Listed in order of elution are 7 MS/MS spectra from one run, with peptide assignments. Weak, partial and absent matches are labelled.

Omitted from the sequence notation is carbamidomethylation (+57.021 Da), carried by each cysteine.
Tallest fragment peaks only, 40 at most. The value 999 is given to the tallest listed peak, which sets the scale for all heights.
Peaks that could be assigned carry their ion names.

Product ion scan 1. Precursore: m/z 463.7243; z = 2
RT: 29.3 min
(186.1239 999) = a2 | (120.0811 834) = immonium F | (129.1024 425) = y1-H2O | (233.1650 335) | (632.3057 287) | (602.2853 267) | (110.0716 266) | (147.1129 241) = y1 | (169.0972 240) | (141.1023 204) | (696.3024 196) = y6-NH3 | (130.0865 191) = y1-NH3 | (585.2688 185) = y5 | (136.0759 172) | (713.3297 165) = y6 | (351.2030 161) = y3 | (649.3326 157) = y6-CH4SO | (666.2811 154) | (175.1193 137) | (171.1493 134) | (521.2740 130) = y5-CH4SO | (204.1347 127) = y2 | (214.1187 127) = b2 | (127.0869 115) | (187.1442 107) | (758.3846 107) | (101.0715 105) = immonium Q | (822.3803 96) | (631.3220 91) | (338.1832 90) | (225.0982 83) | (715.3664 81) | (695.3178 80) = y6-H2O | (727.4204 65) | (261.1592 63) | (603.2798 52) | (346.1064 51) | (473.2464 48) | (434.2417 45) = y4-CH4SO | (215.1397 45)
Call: NVQSM[Oxidation]FGK - 0.99

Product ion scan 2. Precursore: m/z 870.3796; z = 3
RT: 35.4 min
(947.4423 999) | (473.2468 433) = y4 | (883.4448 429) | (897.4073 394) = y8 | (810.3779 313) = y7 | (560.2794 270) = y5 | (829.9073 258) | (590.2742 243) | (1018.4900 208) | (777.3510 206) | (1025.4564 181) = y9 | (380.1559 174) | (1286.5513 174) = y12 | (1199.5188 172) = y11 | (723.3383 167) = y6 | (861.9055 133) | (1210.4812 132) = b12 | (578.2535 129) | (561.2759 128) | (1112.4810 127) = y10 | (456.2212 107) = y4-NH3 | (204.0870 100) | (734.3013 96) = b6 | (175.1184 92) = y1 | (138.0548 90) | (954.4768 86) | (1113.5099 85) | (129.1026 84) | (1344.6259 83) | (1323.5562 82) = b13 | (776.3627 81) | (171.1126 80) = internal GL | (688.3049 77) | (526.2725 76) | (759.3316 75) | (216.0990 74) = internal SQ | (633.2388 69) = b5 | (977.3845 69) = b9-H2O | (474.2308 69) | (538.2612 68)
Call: SNM[Oxidation]HFTSSSTGGLSSSQSSYSPSNR - 0.99

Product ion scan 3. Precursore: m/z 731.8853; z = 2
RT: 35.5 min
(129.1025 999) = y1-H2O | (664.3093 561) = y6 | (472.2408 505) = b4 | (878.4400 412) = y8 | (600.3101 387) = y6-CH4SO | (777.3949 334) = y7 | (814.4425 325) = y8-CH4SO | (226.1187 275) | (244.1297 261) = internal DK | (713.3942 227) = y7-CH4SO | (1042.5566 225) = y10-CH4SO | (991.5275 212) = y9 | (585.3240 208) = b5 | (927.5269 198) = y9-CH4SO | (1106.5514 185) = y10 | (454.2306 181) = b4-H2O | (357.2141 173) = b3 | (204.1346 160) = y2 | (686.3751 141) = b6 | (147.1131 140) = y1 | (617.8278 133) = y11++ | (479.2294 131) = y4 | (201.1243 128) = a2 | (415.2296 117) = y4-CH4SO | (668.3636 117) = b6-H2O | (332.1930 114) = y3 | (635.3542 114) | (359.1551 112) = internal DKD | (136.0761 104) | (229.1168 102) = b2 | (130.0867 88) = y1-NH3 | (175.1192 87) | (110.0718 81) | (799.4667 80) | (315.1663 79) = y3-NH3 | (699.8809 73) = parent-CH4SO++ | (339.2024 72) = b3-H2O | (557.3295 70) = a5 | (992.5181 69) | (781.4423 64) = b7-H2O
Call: LDKDLTIGQM[Oxidation]QGK - 0.99

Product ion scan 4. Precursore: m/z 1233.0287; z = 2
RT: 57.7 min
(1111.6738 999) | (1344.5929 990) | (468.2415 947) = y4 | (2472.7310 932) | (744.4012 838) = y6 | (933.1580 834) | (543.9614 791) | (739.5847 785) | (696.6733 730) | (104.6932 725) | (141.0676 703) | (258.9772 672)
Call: NQDATEDTDVQNM[Oxidation]NEYLSSFK - 0.60

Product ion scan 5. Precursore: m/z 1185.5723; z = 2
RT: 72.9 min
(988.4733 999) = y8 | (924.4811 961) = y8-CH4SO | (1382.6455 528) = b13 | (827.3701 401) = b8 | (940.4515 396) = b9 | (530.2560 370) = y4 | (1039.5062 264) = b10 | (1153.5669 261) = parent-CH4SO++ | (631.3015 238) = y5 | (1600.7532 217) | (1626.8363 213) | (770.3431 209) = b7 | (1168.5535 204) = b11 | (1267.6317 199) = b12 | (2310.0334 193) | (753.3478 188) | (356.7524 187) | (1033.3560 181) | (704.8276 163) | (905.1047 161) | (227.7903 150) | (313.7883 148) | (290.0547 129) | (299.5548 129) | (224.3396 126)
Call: [Gln->pyro-Glu]-QYGTISHGIVEVDPM[Oxidation]LTPEER - 0.90

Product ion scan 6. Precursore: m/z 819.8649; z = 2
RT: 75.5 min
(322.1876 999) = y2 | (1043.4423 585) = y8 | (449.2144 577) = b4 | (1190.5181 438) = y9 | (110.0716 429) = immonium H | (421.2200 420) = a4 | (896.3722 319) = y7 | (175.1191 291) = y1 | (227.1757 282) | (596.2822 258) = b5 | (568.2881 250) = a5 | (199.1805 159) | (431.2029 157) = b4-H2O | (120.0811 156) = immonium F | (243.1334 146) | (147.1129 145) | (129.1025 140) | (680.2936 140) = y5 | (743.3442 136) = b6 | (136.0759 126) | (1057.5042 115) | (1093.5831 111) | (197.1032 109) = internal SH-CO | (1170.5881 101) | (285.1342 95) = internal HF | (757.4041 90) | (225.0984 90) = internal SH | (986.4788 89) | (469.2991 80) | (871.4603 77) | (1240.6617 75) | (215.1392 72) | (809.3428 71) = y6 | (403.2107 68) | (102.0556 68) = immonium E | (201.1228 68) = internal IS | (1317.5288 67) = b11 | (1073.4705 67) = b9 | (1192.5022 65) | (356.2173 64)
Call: [Gln->pyro-Glu]-QISHFFSENEDFR - 0.99

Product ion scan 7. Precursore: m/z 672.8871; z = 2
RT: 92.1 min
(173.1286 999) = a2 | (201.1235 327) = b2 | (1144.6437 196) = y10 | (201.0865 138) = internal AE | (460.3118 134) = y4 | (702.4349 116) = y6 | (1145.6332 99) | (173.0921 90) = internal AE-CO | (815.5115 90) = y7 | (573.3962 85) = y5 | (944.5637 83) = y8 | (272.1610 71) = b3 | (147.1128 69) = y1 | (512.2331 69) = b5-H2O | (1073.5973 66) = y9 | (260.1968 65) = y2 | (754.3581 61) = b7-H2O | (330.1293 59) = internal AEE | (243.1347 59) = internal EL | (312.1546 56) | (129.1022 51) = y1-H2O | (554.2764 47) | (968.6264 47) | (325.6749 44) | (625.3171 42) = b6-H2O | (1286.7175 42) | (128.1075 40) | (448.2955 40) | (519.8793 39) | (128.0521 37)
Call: SIAEELELSILK - 0.99

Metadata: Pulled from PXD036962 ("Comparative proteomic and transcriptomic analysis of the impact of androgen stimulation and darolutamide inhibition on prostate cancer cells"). Species: Homo sapiens. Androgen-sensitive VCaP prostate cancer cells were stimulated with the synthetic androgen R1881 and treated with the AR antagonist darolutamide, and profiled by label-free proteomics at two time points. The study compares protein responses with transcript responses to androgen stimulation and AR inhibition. The sample: strain: VCaP; material: prostate cancer cell line. The digest was prepared with trypsin. MS/MS on Q Exactive Plus, fragmentation by HCD.